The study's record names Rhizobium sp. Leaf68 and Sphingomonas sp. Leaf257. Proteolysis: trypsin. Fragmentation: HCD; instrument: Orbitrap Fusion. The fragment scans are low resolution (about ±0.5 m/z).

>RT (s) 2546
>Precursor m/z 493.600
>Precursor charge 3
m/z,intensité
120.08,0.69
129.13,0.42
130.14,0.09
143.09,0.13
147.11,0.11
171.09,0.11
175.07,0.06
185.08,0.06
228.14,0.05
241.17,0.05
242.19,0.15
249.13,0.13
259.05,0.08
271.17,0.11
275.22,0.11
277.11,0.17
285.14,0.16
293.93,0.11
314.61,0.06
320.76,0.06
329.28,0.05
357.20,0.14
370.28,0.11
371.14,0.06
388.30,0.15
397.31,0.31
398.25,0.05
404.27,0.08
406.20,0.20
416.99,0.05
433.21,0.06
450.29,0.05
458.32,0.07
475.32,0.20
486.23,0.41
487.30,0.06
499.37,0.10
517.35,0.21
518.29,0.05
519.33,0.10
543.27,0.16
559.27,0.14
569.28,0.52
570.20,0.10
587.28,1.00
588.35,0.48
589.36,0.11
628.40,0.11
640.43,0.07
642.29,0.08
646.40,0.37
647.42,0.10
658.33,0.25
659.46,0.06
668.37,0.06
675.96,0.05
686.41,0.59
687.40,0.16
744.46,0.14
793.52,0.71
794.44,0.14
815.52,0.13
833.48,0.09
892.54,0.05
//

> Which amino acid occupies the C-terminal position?
Residue: lysine (K).

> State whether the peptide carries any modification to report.
None.

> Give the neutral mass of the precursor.
Mass (neutral) 1477.778 Da, computed as (m/z − 1.00728) × 3.

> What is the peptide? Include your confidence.
- RAEETVFEELKK | 0.99

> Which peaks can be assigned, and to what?
147.11 y1, 275.22 y2, 388.30 y3, 517.35 y4, 646.40 y5, 793.52 y6, 397.31 y6++, 892.54 y7, 228.14 b2, 357.20 b3, 486.23 b4, 587.28 b5, 686.41 b6, 833.48 b7, 370.28 y3-H2O, 499.37 y4-H2O, 628.40 y5-H2O, 569.28 b5-H2O, 668.37 b6-H2O, 329.28 a3, 458.32 a4, 559.27 a5, 129.13 a1 or y1-H2O, 120.08 immonium F, 487.30 b4 iso1, 518.29 y4 iso1, 570.20 b5-H2O iso1, 588.35 b5 iso1, 647.42 y5 iso1, 687.40 b6 iso1, 794.44 y6 iso1

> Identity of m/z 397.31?
The identity of the m/z 397.31 peak is y6++: the last 6 residues (FEELKK), charge 2+.